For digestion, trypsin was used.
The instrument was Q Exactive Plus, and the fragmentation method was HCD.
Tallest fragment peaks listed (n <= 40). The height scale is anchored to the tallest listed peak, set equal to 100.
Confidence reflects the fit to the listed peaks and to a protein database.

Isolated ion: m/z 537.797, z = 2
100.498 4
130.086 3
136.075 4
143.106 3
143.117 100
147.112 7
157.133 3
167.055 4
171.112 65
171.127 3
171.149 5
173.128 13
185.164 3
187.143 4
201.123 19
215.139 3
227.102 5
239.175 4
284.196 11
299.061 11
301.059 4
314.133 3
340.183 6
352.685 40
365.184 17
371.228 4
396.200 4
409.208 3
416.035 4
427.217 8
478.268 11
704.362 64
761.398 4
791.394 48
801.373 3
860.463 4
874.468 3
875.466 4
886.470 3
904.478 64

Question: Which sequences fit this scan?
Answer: AVLSPEISMK [very high]

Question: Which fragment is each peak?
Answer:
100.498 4 ?
130.086 3 y(1)-NH3
136.075 4 ?
143.106 3 ?
143.117 100 a(2)
147.112 7 y(1)
157.133 3 ?
167.055 4 ?
171.112 65 b(2)
171.127 3 ?
171.149 5 ?
173.128 13 LS-CO internal
185.164 3 ?
187.143 4 ?
201.123 19 LS internal
215.139 3 ?
227.102 5 PE internal
239.175 4 ?
284.196 11 b(3)
299.061 11 ?
301.059 4 ?
314.133 3 SPE internal
340.183 6 PEI internal
352.685 40 y(6)++
365.184 17 y(3)
371.228 4 b(4)
396.200 4 y(7)++
409.208 3 ?
416.035 4 ?
427.217 8 LSPE internal
478.268 11 y(4)
704.362 64 y(6)
761.398 4 ?
791.394 48 y(7)
801.373 3 ?
860.463 4 ?
874.468 3 ?
875.466 4 ?
886.470 3 y(8)-H2O
904.478 64 y(8)

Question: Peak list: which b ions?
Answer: b2, b3 and b4.

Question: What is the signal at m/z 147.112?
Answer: m/z 147.112 is due to y(1), that is, the last residue (K), charge 1+.

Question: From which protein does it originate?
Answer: Homoserine kinase (Mp_6g06640, A0AAF6BP83), residues 289 to 298.

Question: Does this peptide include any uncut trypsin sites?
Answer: None were missed.